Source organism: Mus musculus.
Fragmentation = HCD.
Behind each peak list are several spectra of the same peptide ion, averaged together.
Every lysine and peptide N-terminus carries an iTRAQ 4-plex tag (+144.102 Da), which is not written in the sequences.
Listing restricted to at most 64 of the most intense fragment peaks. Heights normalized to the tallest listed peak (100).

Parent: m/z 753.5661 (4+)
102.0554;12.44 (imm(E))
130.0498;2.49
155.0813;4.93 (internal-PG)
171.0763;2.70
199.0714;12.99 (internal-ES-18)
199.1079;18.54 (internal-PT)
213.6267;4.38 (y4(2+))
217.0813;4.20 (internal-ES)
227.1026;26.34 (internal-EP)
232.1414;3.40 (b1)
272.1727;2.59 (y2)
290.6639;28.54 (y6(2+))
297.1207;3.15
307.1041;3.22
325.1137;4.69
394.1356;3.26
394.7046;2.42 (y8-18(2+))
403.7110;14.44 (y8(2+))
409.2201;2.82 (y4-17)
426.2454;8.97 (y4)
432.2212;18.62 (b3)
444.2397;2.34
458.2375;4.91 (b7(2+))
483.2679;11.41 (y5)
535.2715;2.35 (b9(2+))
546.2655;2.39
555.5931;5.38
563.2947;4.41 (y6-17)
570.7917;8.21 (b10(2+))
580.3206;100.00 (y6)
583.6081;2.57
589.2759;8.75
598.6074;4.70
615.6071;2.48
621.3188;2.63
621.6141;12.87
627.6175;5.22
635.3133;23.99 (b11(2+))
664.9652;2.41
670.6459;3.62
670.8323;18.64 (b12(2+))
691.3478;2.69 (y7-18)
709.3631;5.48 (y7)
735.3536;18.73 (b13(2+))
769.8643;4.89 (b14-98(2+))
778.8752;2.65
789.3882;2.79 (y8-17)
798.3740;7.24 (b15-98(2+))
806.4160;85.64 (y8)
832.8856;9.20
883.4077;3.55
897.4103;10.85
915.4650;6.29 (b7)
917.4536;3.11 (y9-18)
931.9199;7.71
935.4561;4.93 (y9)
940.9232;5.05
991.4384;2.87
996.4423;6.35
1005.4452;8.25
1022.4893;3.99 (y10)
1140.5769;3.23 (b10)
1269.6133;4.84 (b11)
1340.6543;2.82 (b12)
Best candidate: SAEPTREPGAEAES(ph)GS(ph)ESEPEPGPGPR [80%]; else SAEPTREPGAEAES(ph)GSES(ph)EPEPGPGPR [15%]
These differ only in where the modification sits.
Protein: Protein unc-119 homolog A (Unc119, Q9Z2R6)
Position in protein: 24-50